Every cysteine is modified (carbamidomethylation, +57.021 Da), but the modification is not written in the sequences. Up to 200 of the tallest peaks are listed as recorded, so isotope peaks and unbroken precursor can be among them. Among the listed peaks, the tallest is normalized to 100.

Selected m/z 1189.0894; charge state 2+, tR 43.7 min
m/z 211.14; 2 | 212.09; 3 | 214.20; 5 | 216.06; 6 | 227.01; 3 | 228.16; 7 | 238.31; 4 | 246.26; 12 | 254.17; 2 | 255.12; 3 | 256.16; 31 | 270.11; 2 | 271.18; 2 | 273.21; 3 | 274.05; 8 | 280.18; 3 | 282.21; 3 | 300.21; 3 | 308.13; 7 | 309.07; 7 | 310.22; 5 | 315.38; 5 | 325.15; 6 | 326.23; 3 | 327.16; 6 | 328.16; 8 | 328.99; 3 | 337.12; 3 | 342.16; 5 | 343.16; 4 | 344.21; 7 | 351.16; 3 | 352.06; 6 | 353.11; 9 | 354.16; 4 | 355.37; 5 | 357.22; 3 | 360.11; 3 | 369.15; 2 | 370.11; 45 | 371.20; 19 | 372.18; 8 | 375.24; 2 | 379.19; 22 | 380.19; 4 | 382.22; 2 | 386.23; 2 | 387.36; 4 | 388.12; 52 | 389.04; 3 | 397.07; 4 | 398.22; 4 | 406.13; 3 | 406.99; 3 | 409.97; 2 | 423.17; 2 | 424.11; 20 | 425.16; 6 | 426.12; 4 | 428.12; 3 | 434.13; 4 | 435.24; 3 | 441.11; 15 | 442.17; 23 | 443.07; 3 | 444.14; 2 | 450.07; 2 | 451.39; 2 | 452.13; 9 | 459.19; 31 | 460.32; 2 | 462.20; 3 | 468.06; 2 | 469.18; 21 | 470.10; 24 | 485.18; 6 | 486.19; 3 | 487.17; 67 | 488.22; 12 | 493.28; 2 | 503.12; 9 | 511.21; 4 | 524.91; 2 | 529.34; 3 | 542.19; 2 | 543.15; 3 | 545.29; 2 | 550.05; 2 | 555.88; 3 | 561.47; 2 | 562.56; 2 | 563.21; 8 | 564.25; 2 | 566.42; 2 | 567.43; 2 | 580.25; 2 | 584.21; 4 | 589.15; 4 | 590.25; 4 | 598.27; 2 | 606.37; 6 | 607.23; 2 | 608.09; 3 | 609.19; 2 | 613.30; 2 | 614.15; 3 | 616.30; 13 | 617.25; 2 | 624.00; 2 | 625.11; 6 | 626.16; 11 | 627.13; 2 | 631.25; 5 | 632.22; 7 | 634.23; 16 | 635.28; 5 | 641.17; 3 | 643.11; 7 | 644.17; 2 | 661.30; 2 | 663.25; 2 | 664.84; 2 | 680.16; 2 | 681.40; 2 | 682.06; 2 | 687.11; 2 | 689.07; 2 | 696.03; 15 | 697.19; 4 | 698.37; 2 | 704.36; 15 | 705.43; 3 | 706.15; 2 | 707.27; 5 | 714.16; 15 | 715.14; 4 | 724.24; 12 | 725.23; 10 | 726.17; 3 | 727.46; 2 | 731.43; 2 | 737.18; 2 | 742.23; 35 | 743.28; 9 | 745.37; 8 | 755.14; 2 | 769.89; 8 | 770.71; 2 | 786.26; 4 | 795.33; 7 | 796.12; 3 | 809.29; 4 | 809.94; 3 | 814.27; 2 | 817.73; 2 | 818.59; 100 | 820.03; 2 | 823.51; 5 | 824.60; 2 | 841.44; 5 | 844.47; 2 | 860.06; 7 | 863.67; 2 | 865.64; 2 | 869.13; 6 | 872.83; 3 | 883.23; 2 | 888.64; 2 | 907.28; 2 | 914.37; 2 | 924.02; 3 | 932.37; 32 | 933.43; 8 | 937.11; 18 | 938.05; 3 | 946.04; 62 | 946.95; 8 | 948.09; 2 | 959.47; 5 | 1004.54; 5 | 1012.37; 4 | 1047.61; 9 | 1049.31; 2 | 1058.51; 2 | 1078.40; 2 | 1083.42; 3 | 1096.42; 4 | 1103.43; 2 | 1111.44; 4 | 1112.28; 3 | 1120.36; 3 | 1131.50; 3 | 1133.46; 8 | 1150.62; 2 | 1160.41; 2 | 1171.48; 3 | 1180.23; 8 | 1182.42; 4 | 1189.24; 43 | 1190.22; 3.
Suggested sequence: DGTNVPGTPPLAPLDHYEQEVK [almost certain]
PTMs: none | Chemical formula: C105H161N27O36 | Calculated mass: 2376.1598 Da | Error: +1.9 ppm | Intensity explained: 45% | Backbone bonds with an ion: 13 of 21 | Protein: Menaquinol:cytochrome c reductase iron-sulfur subunit (qcrA, P46911) | Location: 131-152 | Observed mass: 2376.164 Da | Order not fixed by the main ion series: D1-T3, P9-L14, V21-K22
Fragment assignments:
818.59,y14 2+
487.17,b5
946.04,y17 2+
388.12,b4
370.11,b4-H2O
742.23,b8
932.37,y7
459.19,a5
256.16,b3-H2O
470.10,b5-NH3
469.18,b5-H2O
937.11,y17-H2O 2+
488.22,b5 iso1
246.26,y2
724.24,b8-H2O
503.12,y4
1047.61,y8
743.28,b8 iso1
1180.23,p-H2O 2+
274.05,b3
933.43,y7 iso1
228.16,y2-H2O
795.33,y6
632.22,y5
584.21,b6
389.04,b4 iso1
641.17,b7
360.11,a4
914.37,y7-H2O
375.24,y3

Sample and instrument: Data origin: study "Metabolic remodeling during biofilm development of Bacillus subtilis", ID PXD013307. Material from Bacillus subtilis subsp. subtilis NCIB 3610 = ATCC 6051 = DSM 10 was analysed. Experimental condition: strain: NCIB 3610; material: pellicle biofilm cells; time: 32 h. The enzyme used for digestion was trypsin. Ions fragmented via HCD. Low-resolution MS/MS; allow 0.5 m/z on fragment masses.